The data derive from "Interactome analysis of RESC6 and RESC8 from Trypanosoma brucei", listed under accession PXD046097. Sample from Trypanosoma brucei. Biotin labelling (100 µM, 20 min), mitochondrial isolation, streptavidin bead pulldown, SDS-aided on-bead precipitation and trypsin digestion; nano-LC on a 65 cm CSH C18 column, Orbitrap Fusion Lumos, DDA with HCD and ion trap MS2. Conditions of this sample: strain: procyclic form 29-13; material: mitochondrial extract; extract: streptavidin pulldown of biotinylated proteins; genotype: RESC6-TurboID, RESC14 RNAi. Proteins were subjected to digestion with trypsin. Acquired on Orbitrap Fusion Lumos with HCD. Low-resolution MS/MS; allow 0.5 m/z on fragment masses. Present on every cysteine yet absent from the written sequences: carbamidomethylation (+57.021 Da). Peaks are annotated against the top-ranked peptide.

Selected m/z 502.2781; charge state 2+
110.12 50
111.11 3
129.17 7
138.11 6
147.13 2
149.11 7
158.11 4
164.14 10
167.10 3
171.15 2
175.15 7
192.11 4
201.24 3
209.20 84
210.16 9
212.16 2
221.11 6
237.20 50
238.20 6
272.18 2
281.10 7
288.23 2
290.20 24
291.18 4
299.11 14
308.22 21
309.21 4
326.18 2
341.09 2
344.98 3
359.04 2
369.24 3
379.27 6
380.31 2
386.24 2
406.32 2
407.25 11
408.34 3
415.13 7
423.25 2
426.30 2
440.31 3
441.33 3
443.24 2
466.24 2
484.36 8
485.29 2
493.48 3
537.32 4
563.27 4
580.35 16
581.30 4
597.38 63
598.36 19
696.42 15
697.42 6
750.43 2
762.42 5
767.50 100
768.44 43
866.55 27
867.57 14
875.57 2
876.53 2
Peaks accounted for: y1 = 175.15, y3 = 386.24, y4 = 443.24, y6 = 597.38, y6(2+) = 299.11, y7 = 696.42, y8 = 767.50, y9 = 866.55, b2 = 237.20, b3 = 308.22, b4 = 407.25, y1-NH3 = 158.11, y2-NH3 = 272.18, y3-NH3 = 369.24, y4-NH3 = 426.30, y6-NH3 = 580.35, y8-NH3 = 750.43, b3-H2O = 290.20, a2 = 209.20, a4 = 379.27, b4 isotope = 408.34, y6-NH3 isotope = 581.30, y6 isotope = 598.36, y8 isotope = 768.44, y9 isotope = 867.57
Putative peptide: HVAVPGGPNR (0.99)
Molecular formula: C43H70N16O12 | Theoretical neutral mass: 1002.5359 Da | Precursor error: +5.7 ppm | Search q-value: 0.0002 | Source protein: Acetyl-CoA carboxylase, putative (Tb08.10K10.720, Q57YR7) | Location: 87-96 | Order not fixed by the main ion series: P5-G6, P8-N9